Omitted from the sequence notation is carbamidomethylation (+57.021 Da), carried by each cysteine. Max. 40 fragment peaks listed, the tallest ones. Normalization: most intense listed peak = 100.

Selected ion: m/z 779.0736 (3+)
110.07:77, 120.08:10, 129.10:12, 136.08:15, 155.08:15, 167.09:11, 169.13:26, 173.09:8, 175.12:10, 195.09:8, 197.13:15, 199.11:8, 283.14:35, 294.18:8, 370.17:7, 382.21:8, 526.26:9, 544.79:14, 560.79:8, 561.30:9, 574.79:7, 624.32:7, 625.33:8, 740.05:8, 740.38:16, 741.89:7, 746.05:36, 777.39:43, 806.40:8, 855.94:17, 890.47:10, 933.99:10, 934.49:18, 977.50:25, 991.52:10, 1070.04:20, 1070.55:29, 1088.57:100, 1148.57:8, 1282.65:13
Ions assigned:
ion	m/z
imm. H	110.07
imm. Y	136.08
internal PG	155.08
internal GH-CO	167.09
a(2)	169.13
internal GH	195.09
b(2)	197.13
internal PT	199.11
internal PGQ	283.14
internal PGQS	370.17
b(4)	382.21
b(6)	526.26
y(9)^2+	544.79
b(13)^2+	624.32
b(7)	625.33
y(21)^3+	746.05
y(6)	777.39
y(14)^2+	806.40
y(15)^2+	855.94
y(7)	890.47
y(17)^2+	933.99
y(17)^2+ M+1	934.49
y(18)^2+	977.50
y(8)	991.52
y(20)^2+	1070.04
y(20)^2+ M+1	1070.55
y(9)	1088.57
y(11)	1282.65
Candidate peptides:
- VPGQSGVVESIGHPTLPYRDNL | firm, 99%
Modified residues: none
Molecular formula: C103H163N29O33
Calculated mass: 2334.1968 Da
Precursor mass error: +0.9 ppm
Bond coverage: 12 of 21
Protein match: Cubilin (CUBN, O60494)
Residues: 2340-2361
Taxon: Homo sapiens

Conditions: This sample is of Homo sapiens origin. Experimental condition: material: urine; clinical group: healthy; extract: protein fraction (ultrafiltration retentate, digested); fraction: fraction 6; method: LC-MS/MS, Q Exactive. The technique used to fragment the peptides was HCD.